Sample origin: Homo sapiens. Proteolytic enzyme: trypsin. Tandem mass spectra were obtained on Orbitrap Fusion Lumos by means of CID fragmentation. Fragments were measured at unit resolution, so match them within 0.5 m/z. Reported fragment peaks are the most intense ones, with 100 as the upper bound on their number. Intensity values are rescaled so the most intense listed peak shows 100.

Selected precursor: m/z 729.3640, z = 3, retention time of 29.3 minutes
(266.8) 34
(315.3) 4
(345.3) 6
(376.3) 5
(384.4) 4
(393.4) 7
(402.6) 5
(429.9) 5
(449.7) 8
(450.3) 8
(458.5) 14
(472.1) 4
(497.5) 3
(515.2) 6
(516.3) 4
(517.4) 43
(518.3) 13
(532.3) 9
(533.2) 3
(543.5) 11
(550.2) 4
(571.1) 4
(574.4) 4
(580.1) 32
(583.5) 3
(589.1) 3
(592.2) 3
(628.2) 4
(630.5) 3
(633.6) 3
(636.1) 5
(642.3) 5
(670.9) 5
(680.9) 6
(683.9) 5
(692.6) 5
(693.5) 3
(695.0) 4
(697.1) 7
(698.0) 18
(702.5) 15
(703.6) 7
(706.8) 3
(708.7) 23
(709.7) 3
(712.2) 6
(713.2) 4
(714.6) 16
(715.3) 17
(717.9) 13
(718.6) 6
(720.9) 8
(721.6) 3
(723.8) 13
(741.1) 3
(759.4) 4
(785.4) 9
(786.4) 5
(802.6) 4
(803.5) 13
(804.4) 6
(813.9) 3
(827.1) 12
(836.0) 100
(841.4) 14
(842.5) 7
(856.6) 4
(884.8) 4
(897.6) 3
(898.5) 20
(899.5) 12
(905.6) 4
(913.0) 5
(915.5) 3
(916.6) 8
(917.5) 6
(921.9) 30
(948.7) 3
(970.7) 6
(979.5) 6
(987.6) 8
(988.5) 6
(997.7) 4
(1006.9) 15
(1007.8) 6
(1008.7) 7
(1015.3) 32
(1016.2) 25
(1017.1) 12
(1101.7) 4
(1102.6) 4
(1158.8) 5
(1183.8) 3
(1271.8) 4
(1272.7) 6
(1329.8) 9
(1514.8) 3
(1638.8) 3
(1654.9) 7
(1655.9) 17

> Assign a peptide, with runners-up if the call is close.
(tmt)-DGDGQTLANGLGPGGDSNRR
Confidence: confident

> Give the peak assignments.
266.8 y_4(2+)
345.3 b_1
384.4 b_2-18
458.5 y_9(2+)
517.4 b_3
518.3 b_3+i
532.3 y_4
533.2 y_4+i
543.5 y_11(2+)
574.4 b_4
580.1 b_10(2+)
630.5 y_5-17
636.1 y_13(2+)
692.6 y_14(2+)
702.5 b_5
703.6 b_5+i
723.8 prec-18(3+)
785.4 b_6-18
803.5 b_6
804.4 b_6+i
841.4 y_8-17
842.5 y_8-17+i
897.6 y_9-18
898.5 b_7-18 or y_9-17
915.5 y_9
916.6 b_7
917.5 b_7+i
921.9 y_19(2+)
970.7 b_8-17
987.6 b_8
988.5 b_8+i
1006.9 b_19(2+)
1101.7 b_9
1158.8 b_10
1271.8 b_11
1654.9 b_16

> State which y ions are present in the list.
y4, y9, y11, y13, y14 and y19.